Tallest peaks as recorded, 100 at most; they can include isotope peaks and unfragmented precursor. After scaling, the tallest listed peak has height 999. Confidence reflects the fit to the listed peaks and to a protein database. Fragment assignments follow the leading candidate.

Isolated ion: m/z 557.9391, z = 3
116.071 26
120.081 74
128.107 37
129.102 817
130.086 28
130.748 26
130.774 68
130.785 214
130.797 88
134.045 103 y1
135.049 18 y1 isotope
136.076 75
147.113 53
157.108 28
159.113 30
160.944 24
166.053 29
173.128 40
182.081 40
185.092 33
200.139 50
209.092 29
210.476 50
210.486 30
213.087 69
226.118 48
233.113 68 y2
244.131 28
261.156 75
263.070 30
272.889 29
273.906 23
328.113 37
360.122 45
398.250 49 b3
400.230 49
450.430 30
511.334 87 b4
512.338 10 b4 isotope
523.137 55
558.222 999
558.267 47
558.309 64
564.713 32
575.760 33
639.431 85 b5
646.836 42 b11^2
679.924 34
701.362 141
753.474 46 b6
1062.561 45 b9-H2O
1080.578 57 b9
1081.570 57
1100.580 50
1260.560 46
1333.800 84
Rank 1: RQILKNPDDPDM(+15.99)VD (99%)
Modified residues: oxidation on M12 | Chemical formula: C69H114N20O26S | Precursor error: +1.2 ppm | Protein match: Filaggrin (FLG, P20930) | Protein positions: 42-55 | Organism: Homo sapiens

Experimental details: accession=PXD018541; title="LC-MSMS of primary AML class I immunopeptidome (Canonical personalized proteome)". Species sampled: Homo sapiens. The study sought tumor-specific antigens for an anti-leukemia vaccine by deep profiling of MHC class I-presented peptides from primary acute myeloid leukemia samples of 19 patients. Immunopeptidomes were searched against personalized canonical proteomes derived from each patient's RNA sequencing. One patient sample was expanded as a xenograft tumor in immunodeficient mice. The peptides were analyzed without enzymatic digestion. Tandem mass spectra were obtained on Q Exactive HF.